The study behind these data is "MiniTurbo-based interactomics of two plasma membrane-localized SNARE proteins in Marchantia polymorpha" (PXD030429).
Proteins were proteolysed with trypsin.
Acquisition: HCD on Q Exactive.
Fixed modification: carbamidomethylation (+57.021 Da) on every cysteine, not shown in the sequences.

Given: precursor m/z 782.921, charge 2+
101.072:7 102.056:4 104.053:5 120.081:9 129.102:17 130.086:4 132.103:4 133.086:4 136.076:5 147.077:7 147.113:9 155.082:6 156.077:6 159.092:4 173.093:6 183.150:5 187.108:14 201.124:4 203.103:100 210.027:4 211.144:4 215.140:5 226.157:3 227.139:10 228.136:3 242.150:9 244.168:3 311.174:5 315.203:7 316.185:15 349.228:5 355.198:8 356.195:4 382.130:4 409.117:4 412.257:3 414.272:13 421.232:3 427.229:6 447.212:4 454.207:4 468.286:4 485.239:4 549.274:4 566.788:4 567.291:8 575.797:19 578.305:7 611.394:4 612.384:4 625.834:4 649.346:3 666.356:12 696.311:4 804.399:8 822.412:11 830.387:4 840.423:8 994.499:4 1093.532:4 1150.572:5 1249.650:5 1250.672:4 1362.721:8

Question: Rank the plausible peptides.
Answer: TGGHTLVSSPGVGVLPS (firm)

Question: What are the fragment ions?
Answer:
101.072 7 ?
102.056 4 ?
104.053 5 ?
120.081 9 ?
129.102 17 ?
130.086 4 ?
132.103 4 ?
133.086 4 ?
136.076 5 ?
147.077 7 ?
147.113 9 ?
155.082 6 internal PG
156.077 6 ?
159.092 4 ?
173.093 6 ?
183.150 5 internal LP-CO
187.108 14 internal VS
201.124 4 ?
203.103 100 y2
210.027 4 ?
211.144 4 internal LP
215.140 5 internal TL
226.157 3 ?
227.139 10 ?
228.136 3 ?
242.150 9 ?
244.168 3 ?
311.174 5 internal PGVG
315.203 7 ?
316.185 15 y3
349.228 5 ?
355.198 8 ?
356.195 4 ?
382.130 4 ?
409.117 4 ?
412.257 3 ?
414.272 13 ?
421.232 3 ?
427.229 6 ?
447.212 4 ?
454.207 4 b5
468.286 4 ?
485.239 4 ?
549.274 4 b6-H2O
566.788 4 b13-H2O 2+
567.291 8 b6
575.797 19 b13 2+
578.305 7 ?
611.394 4 ?
612.384 4 ?
625.834 4 ?
649.346 3 ?
666.356 12 b7
696.311 4 ?
804.399 8 ?
822.412 11 b9-H2O
830.387 4 ?
840.423 8 b9
994.499 4 b11
1093.532 4 ?
1150.572 5 b13
1249.650 5 b14
1250.672 4 ?
1362.721 8 b15

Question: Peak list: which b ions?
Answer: b5, b6, b7, b9, b11, b13, b14 and b15.

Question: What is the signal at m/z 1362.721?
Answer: At m/z 1362.721 the ion is b15, which denotes the first 15 residues (TGGHTLVSSPGVGVL), charge 1+.

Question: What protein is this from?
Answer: RNA uridylyltransferase (AXG93_1633s1070, A0A176VSR3), residues 185 to 201.

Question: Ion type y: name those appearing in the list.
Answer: y2 and y3.